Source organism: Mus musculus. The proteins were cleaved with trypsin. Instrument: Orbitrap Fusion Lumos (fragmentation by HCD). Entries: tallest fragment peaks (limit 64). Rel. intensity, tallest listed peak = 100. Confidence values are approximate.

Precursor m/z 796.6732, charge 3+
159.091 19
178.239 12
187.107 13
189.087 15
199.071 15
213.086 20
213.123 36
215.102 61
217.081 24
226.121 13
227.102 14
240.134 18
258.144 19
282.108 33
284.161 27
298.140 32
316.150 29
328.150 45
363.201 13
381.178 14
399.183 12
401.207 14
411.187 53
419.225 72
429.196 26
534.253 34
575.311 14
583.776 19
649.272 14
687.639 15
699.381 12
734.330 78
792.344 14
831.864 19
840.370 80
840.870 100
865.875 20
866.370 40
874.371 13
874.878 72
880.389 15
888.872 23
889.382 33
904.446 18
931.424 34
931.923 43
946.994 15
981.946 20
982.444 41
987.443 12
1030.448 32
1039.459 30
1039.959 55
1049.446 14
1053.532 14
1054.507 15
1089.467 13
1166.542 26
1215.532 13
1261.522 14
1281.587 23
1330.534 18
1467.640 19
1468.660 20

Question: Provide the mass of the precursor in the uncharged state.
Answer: The m/z less the proton mass (1.00728), all multiplied by 3, is 2386.998 Da.

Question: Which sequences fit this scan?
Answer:
* (+42.01)-AVDTLS(+79.97)PDWDFDRVDDGSQK - 0.99

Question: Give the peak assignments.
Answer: y4 419.225 | y5 534.253 | y6 649.272 | y8 904.446 | y10 1166.542 | y10 2+ 583.776 | y11 1281.587 | y12 1467.640 | y12 2+ 734.330 | y14 2+ 840.370 | b2 213.123 | b3 328.150 | b4 429.196 | y2-NH3 258.144 | y14-NH3 2+ 831.864 | y15-H3PO4 2+ 874.878 | y16-H3PO4 2+ 931.424 | y17-H3PO4 2+ 981.946 | y18-H3PO4 2+ 1039.459 | b4-H2O 411.187 | int VD-CO 187.107 | int DT-CO 189.087 | int DT-H2O 199.071 | int PD 213.086 | int VD 215.102 | int DT 217.081 | int VDT-H2O 298.140 | int VDT 316.150 | imm W 159.091 | y14 2+ isotope 840.870 | y16-H3PO4 2+ isotope 931.923 | y17-H3PO4 2+ isotope 982.444 | y18-H3PO4 2+ isotope 1039.959